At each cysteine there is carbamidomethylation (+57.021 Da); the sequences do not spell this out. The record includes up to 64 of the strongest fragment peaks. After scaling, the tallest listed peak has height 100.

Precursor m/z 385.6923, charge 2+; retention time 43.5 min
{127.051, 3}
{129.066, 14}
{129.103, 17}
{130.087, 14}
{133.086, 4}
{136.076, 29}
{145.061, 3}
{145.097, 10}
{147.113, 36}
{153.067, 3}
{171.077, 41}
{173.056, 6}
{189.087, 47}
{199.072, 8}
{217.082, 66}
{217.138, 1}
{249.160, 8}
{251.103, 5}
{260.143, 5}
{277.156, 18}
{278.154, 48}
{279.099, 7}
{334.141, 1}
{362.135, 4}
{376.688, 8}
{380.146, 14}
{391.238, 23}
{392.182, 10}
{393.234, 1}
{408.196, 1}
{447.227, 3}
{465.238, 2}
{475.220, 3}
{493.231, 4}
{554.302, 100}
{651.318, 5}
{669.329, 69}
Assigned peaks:
m/z 147.113: y1
m/z 278.154: y2
m/z 391.238: y3
m/z 554.302: y4
m/z 669.329: y5
m/z 217.082: b2
m/z 380.146: b3
m/z 493.231: b4
m/z 129.103: y1-H2O
m/z 130.087: y1-NH3
m/z 260.143: y2-H2O
m/z 651.318: y5-H2O
m/z 199.072: b2-H2O
m/z 362.135: b3-H2O
m/z 475.220: b4-H2O
m/z 189.087: a2
m/z 465.238: a4
m/z 376.688: parent-H2O++
m/z 249.160: int(YL-CO)
m/z 251.103: int(DY-CO)
m/z 277.156: int(YL)
m/z 279.099: int(DY)
m/z 392.182: int(DYL)
m/z 408.196: int(YLM)
m/z 136.076: imm Y
Proposed sequence: TDYLMK
Est. probability: 99%
Mass error: +2.6 ppm | Matched intensity: 86% | Bonds covered: 5 of 5 | Precursor neutral mass: 769.370 Da

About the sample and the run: Sample source (organism): Homo sapiens. Ions fragmented via HCD.